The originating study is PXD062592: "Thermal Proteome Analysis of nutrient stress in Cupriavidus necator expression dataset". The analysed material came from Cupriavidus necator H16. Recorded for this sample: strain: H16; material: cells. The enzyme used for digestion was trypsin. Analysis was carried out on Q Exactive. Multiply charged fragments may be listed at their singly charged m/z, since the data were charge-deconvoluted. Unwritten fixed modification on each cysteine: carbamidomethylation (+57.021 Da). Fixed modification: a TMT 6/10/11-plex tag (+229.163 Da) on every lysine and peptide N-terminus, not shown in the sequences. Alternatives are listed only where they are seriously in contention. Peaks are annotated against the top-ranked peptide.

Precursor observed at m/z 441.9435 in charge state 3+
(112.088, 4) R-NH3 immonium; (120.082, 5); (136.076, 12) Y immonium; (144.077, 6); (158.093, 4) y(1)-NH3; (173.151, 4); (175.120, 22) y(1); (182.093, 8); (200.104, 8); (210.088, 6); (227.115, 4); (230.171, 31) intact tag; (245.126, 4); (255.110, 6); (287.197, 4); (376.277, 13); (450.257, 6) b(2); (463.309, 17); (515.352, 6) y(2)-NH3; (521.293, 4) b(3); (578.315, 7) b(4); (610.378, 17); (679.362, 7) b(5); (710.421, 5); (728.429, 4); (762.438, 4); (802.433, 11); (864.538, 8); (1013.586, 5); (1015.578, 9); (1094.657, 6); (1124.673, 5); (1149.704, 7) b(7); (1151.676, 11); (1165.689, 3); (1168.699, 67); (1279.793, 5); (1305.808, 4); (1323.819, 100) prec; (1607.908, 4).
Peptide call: GYAGTIKR
Certainty: 0.99
Other candidates: none close
Chemical formula: C54[13C]8H104N14[15N]2O15; Monoisotopic mass: 1322.8076 Da; Error: +0.8 ppm; Explained intensity: 45%; Bonds covered: 5 of 7; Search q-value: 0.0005; Measured neutral mass: 1322.809 Da; Order taken from the database: G1-Y2, I6-K7